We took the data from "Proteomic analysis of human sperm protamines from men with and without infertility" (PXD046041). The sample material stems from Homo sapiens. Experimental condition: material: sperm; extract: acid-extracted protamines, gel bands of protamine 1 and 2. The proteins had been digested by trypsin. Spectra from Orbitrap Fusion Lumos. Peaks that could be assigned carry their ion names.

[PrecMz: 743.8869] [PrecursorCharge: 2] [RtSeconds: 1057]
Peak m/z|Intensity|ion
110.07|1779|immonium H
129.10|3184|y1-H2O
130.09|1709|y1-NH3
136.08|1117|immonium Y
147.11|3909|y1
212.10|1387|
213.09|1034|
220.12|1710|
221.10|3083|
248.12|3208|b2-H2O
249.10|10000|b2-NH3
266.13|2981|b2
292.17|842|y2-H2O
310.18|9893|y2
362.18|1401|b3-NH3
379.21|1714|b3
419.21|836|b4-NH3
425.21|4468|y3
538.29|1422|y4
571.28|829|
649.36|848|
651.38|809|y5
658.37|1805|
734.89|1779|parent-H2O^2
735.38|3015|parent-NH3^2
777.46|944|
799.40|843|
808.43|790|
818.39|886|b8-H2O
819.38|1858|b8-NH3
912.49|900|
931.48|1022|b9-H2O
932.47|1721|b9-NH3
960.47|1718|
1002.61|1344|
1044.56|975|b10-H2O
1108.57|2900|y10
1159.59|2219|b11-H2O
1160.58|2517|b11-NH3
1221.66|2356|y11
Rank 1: QHLGGSQQLLN[Deamidated]YK - almost certain
PTMs: deamidation on N11 | Molecular formula: C65H103N19O21 | Calculated monoisotopic mass: 1485.7576 Da | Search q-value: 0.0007 | Protein: Semenogelin-2 (SEMG2, Q02383) | Order not fixed by the main ion series: Q1-H2, G4-Q8